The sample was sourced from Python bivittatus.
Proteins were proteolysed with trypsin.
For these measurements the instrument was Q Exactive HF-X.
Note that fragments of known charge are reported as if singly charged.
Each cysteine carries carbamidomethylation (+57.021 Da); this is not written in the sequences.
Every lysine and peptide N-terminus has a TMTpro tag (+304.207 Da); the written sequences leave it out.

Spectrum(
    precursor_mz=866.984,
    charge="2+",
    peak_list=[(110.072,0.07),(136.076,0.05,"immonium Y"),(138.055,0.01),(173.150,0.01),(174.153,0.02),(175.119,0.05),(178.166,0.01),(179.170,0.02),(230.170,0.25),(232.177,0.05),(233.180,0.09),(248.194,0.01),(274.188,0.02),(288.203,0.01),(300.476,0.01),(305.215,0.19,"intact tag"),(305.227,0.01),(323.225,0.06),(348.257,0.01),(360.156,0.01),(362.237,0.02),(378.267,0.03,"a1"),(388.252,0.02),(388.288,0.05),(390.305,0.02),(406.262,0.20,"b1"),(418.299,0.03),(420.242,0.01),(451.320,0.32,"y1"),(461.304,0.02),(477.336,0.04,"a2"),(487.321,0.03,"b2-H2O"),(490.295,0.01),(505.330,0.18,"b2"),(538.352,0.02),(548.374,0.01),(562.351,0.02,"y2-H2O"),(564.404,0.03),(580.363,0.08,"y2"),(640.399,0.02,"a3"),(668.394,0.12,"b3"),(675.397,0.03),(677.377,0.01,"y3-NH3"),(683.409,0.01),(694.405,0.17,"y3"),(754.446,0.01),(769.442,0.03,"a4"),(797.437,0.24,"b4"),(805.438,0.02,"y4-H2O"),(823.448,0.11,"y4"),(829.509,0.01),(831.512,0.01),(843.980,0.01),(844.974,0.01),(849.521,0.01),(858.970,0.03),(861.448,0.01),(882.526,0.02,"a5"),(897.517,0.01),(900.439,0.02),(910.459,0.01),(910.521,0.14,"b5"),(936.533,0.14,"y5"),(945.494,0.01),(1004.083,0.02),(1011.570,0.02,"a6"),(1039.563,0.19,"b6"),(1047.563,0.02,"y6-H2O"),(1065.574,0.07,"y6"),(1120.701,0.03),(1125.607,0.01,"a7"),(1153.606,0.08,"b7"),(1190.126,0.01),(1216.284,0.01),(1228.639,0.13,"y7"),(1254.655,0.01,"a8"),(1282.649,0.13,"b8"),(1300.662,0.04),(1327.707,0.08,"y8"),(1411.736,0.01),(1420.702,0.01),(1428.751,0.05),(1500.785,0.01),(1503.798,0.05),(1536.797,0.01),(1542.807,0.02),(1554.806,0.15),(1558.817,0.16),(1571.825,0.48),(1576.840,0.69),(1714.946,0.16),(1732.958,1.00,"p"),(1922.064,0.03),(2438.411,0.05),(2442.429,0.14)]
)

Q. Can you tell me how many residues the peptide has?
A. A total of 9 residues.

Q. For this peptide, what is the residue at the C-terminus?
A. Lysine (K)

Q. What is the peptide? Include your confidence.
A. TVYELENEK
ID confidence: 99%

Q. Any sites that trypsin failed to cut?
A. No, none.